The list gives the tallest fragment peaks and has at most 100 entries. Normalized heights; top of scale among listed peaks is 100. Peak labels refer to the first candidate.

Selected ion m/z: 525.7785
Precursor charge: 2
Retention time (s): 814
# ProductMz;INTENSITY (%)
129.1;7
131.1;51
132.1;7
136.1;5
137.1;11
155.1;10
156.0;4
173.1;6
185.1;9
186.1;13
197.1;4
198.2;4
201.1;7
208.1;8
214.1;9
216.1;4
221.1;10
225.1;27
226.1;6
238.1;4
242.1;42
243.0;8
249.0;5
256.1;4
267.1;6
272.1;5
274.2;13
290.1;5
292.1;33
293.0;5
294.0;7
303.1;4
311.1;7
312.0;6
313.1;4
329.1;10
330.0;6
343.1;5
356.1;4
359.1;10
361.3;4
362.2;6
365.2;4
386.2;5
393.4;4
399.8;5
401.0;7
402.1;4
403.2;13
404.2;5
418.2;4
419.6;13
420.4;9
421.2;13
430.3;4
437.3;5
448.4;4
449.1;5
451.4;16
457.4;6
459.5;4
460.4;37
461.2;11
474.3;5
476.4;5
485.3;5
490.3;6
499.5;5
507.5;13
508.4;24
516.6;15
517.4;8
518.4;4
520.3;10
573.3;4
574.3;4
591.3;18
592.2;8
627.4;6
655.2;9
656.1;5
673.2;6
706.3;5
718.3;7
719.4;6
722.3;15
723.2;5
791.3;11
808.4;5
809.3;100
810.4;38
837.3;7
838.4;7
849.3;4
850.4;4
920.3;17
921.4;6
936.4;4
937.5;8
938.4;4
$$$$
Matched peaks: 155.1 y1 +K(+8), 292.1 y2 +H, 421.2 y3 +E, 520.3 y4 +V, 591.3 y5 +A, 722.3 y6 +M, 809.3 y7 +S, 937.5 y8 +Q, 242.1 b2 +LQ, 329.1 b3 +S, 137.1 y1-H2O, 274.2 y2-H2O, 403.2 y3-H2O, 573.3 y5-H2O, 225.1 b2-NH3, 311.1 b3-H2O, 214.1 a2, 460.4 y8-H2O^2 or b4, 516.6 prec-H2O^2, 592.2 y5 isotope, 723.2 y6 isotope, 810.4 y7 isotope, 938.4 y8 isotope
Putative peptide: LQSMAVEHK(+8)
Confidence: confident, 99%
Protein match: Bifunctional purine biosynthetic protein ADE5,7 (ADE57, P07244)
Residues: 61-69
Organism: Saccharomyces cerevisiae
Measured neutral mass: 1049.542 Da

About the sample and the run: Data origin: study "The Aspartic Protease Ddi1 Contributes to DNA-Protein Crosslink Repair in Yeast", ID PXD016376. The sample was taken from Saccharomyces cerevisiae. Conditions of this sample: material: chromatin fraction. The protease here was trypsin. Fragmentation was carried out by HCD, with Orbitrap Fusion as the instrument. Low-resolution MS/MS; allow 0.5 m/z on fragment masses.